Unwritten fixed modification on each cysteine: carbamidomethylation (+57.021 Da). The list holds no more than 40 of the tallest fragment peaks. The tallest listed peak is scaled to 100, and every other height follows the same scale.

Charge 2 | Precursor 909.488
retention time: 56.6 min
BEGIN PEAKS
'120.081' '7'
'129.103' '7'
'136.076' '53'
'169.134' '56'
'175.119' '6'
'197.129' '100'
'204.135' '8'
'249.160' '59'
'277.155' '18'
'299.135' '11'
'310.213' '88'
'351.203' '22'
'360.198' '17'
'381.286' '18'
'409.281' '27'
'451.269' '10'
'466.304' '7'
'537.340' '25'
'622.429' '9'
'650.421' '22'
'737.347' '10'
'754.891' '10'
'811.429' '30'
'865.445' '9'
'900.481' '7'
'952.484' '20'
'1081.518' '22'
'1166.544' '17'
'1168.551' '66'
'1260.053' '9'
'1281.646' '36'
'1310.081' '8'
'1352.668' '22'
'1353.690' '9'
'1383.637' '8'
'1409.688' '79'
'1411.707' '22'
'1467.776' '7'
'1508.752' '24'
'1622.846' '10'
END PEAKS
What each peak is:
| m/z | ion |
|---|---|
| 120.081 | immonium F |
| 129.103 | y1-H2O |
| 169.134 | a2 |
| 197.129 | b2 |
| 204.135 | y2 |
| 310.213 | b3 |
| 351.203 | y3 |
| 381.286 | a4 |
| 409.281 | b4 |
| 466.304 | b5 |
| 537.340 | b6 |
| 622.429 | a7 |
| 650.421 | b7 |
| 737.347 | y6 |
| 754.891 | y14^2+ |
| 811.429 | y15^2+ |
| 865.445 | y7 |
| 900.481 | p-H2O^2+ |
| 952.484 | y8 |
| 1081.518 | y9 |
| 1168.551 | y10 |
| 1281.646 | y11 |
| 1352.668 | y12 |
| 1409.688 | y13 |
| 1467.776 | b14 |
| 1508.752 | y14 |
Match: PVLVGALSESKEQEFGK
Posterior probability: 0.99
Chemical formula: C81H132N20O27
Calculated mass: 1816.9571 Da
Bonds covered: 12 of 16
Protein: Protein MEMO1 (MEMO1, Q9Y316)
Residues: 155-171
Species: Homo sapiens
Neutral mass: 1816.961 Da
Residues whose order the peaks leave open: P1-V2, E12-E14, G16-K17

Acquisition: This one is from Homo sapiens. Precursors were fragmented using HCD.